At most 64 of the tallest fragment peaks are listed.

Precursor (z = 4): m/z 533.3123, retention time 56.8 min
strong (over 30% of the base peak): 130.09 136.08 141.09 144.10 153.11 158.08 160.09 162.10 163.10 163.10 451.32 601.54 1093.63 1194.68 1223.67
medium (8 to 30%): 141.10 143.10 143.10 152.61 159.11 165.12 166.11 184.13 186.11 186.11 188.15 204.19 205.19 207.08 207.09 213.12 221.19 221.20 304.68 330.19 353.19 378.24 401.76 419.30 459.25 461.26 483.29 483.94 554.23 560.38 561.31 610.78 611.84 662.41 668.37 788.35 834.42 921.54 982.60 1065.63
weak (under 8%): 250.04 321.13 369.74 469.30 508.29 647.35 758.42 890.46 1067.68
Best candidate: (+304.21)-LLRDYQELMNVK(+304.21) [0.98]
Molecular formula: C81[13C]14H160N24[15N]2O26S | Error: +3.4 ppm | Explained intensity: 21% | Backbone bonds with an ion: 6 of 11 | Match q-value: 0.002 | Organism: Homo sapiens | Measured neutral mass: 2129.220 Da | Residues the ladder does not order: L1-D4, M9-V11
Ion assignments: 136.08 -> Imm-Y, 401.76 -> b4++, 451.32 -> y1, 483.29 -> b5++, 611.84 -> b7++, 668.37 -> b8++, 1065.63 -> a6, 1093.63 -> b6

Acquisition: Source species: Mus musculus. The study seeks proteins that bind SOD1 oligomers (trimers) in mouse tissues. Purified SOD1 proteins were coupled to magnetic beads and used as bait in pull-downs from wild-type mouse brain, spinal cord and skeletal muscle lysates, and bound proteins were identified by mass spectrometry; the runs here cover spinal cord and skeletal muscle pull-downs with two SOD1 mutant baits. Experimental condition: genotype: wild type; material: skeletal muscle; extract: bead-bound proteins from SOD1 pull-down. Digestion was done with trypsin. The instrument was 5800 TOF/TOF.